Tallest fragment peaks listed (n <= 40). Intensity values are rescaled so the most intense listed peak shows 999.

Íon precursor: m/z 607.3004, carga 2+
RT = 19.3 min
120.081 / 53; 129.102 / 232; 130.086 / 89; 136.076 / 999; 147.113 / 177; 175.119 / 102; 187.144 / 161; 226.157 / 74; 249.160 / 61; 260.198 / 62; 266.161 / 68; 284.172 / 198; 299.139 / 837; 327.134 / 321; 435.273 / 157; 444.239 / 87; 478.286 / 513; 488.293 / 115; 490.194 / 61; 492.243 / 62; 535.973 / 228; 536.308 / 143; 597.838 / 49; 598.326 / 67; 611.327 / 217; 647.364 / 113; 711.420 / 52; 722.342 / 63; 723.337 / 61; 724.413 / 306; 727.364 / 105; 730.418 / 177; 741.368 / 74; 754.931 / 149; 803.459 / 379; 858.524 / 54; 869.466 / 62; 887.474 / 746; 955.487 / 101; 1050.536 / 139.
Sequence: YYYLNNVHK
Estimated confidence: probable, 90%
Modified residues: none
Monoisotopic mass: 1212.5928 Da
Intensity explained: 58%
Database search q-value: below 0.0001
From protein: histidine kinase (Celly_2465, F0RI01)
Location: 794-802
Order not fixed by the main ion series: N5-V7
Ion assignments: 129.10 y1-H2O, 130.09 y1-NH3, 136.08 imm(Y), 147.11 y1, 266.16 y2-H2O, 284.17 y2, 299.14 a2, 327.13 b2, 444.24 y7++, 490.19 b3, 611.33 y5, 724.41 y6, 887.47 y7, 1050.54 y8

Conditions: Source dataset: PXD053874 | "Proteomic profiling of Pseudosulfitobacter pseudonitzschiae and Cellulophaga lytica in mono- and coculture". Species listed for the study: Cellulophaga lytica and Pseudosulfitobacter pseudonitzschiae. The sample: material: cells from agar colonies; medium: RMAR agar (1.2% agar). Peptides were generated by digestion with trypsin. These are HCD spectra acquired on Orbitrap Exploris 480.